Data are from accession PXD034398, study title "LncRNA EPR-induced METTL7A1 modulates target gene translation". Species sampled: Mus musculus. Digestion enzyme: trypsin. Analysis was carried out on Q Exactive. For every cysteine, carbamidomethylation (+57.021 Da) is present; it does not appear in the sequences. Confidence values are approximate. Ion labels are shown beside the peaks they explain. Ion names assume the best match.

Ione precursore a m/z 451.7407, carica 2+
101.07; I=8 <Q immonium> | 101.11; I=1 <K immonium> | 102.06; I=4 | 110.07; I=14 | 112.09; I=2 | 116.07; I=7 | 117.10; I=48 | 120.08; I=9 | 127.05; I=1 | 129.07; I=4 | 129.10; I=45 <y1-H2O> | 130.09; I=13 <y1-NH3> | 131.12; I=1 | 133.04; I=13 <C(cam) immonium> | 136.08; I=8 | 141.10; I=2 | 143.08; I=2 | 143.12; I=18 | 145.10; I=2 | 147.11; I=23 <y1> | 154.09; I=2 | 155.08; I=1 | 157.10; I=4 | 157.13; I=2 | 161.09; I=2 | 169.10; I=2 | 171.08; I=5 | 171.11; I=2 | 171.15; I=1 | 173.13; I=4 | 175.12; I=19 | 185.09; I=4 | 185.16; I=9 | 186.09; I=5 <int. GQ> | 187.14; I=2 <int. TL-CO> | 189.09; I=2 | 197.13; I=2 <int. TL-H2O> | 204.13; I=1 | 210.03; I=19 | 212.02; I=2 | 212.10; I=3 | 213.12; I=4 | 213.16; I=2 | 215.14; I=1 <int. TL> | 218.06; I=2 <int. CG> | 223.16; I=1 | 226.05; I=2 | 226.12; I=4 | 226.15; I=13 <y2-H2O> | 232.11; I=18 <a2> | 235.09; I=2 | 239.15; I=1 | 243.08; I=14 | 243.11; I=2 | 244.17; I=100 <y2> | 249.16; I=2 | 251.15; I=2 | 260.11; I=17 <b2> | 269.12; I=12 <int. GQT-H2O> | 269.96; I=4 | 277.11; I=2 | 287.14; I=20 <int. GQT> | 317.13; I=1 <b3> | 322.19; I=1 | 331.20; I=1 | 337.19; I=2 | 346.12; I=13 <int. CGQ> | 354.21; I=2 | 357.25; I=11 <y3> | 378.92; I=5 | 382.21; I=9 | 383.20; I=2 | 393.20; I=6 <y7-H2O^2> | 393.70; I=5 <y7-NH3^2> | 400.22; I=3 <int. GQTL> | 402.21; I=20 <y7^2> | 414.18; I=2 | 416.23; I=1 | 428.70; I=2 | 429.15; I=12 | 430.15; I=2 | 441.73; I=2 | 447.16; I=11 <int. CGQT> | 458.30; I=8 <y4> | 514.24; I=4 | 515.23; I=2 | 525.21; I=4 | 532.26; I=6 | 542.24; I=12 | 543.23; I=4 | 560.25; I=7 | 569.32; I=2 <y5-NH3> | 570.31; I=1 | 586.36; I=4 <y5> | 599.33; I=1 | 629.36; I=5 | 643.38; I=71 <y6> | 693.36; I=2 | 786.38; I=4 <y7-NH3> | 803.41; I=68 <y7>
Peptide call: VCGQTLPK (confidence 0.99)
Modifications: only the fixed ones
Chemical formula: C38H67N11O12S
Share of listed intensity explained: 60%
From protein: Signal-induced proliferation-associated protein 1 (Sipa1, P46062)
Location: 726-733
Taxon: Mus musculus